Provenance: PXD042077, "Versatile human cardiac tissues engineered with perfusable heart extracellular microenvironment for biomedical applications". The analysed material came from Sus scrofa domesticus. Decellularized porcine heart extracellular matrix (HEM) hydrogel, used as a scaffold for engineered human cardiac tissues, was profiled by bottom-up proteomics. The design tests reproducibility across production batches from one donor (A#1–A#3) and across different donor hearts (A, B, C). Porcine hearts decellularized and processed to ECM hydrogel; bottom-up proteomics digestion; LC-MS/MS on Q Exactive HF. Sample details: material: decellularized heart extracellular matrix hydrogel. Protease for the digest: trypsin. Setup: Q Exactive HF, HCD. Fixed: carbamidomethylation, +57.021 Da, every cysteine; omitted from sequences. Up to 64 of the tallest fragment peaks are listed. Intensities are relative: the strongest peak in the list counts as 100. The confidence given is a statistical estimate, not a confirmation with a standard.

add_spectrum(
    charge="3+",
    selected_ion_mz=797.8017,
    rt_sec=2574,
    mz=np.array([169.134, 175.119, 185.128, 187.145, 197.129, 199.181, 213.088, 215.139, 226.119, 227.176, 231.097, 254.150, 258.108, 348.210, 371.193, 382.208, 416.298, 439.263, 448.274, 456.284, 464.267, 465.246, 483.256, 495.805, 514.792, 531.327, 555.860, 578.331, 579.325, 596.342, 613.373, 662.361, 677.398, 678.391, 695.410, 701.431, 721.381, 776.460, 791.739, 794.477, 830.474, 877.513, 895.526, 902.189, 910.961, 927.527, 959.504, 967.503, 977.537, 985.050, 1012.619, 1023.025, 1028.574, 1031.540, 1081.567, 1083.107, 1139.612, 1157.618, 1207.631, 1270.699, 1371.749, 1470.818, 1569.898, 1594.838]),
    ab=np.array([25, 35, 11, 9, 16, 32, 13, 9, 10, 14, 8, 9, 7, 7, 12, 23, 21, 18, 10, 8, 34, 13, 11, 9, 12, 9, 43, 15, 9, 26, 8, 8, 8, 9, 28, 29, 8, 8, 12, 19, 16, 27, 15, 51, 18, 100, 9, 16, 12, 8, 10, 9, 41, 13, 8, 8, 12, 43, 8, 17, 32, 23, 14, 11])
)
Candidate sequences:
1. LLPVGQTIVVTIETPEGIDIKR - 0.99
Modifications: none
Error: +2.0 ppm
Explained intensity: 57%
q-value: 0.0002
Neutral mass: 2390.383 Da
Peak assignments:
169.134	int(PV-CO)
175.119	y1
187.145	int(TI-CO)
197.129	int(PV)
199.181	a2
213.088	int(ET-H2O)
215.139	int(TI)
227.176	b2
231.097	int(ET)
254.150	int(PVG)
382.208	int(PVGQ)
416.298	y3
464.267	y8++
483.256	int(PVGQT)
514.792	y9++
531.327	y4
596.342	int(PVGQTI)
701.431	y6
830.474	y7
927.527	y8
985.050	y18++
1028.574	y9
1083.107	y20++
1139.612	y10-H2O
1157.618	y10
1270.699	y11
1371.749	y12
1470.818	y13
1569.898	y14